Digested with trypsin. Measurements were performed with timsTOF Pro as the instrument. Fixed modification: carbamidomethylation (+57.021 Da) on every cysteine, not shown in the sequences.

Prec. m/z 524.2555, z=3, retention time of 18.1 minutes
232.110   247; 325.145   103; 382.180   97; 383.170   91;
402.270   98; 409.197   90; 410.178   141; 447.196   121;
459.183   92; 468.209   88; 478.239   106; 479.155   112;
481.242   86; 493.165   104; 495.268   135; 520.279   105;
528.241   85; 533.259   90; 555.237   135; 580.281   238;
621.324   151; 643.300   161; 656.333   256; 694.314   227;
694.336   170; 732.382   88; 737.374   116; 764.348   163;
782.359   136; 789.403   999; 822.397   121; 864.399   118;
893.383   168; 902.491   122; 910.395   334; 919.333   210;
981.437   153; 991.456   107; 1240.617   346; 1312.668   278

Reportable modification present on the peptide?
None.

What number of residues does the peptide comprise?
It has 15 residues.

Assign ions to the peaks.
402.270 [y4] | 732.382 [y7 +NSE] | 789.403 [y8 +G] | 902.491 [y9 +I] | 520.279 [y10++ +H] | 1240.617 [y12 +SN] | 656.333 [y13++ +A] | 782.359 [b7] | 764.348 [b7-H2O] | 383.170 [b7-NH3++] | 468.209 [b9-H2O++] | 232.110 [a2] | 410.178 [internal ASNH]

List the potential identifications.
CVASNHIGNSEALAK
Probability correct: 0.99

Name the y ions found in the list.
y4, y7, y8, y9, y10, y12 and y13.

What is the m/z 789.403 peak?
m/z 789.403 is y8: the last 8 residues (GNSEALAK), charge 1+.

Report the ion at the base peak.
m/z 789.403 represents y8, namely the last 8 residues (GNSEALAK), charge 1+.